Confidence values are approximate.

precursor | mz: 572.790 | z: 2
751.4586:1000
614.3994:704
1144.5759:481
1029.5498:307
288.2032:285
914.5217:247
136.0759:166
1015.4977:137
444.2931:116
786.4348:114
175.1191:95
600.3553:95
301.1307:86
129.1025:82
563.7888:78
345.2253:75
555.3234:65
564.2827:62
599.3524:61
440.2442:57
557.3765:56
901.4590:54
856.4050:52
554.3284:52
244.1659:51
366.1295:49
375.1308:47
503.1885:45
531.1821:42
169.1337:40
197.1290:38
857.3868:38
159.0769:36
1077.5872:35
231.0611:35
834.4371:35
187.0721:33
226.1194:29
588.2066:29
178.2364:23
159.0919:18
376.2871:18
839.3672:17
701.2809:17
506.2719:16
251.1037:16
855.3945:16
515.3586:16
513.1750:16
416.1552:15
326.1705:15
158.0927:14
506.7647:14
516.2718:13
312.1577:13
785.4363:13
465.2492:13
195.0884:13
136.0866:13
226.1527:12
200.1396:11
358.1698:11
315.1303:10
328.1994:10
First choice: DN[Deamidated]YHGLVGIR
Match confidence: very strong, 99%
Could also be: none in contention
Modified residues: deamidation on N2; Chemical formula: C50H77N15O16; Matched intensity: 75%; Bond coverage: 9 of 9; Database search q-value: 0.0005; Protein match: Protein disulfide-isomerase (LOC113501793, A0A7E5WEJ6); Location: 233-242
What each peak is: 175.1191 = y1, 288.2032 = y2, 345.2253 = y3, 444.2931 = y4, 557.3765 = y5, 614.3994 = y6, 751.4586 = y7, 914.5217 = y8, 1029.5498 = y9, 231.0611 = b2, 531.1821 = b4, 588.2066 = b5, 857.3868 = b8, 158.0927 = y1-NH3, 328.1994 = y3-NH3, 506.7647 = y9-NH3 2+, 513.1750 = b4-H2O, 839.3672 = b8-H2O, 366.1295 = a3, 503.1885 = a4, 563.7888 = precursor-H2O 2+, 564.2827 = precursor-NH3 2+, 1144.5759 = precursor, 195.0884 = internal HG, 301.1307 = internal YH, 416.1552 = internal N[Deamidated]YH, 136.0759 = imm(Y)

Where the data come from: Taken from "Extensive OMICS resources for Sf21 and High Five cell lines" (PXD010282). The study covers Spodoptera frugiperda and Trichoplusia ni. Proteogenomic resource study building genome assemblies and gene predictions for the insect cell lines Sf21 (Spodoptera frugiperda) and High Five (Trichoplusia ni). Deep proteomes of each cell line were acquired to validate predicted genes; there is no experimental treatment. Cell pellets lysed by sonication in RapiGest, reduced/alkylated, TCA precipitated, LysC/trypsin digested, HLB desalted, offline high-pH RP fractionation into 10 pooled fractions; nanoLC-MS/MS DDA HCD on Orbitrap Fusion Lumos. Sample conditions: strain: High Five; material: cells; extract: tryptic peptides, high pH reversed-phase prefractionated; method: MaxQuant Andromeda peak list, HCD FTMS. Enzymatic digestion was performed using trypsin. Fragment peaks have been charge-reduced to 1+ wherever their charge could be determined.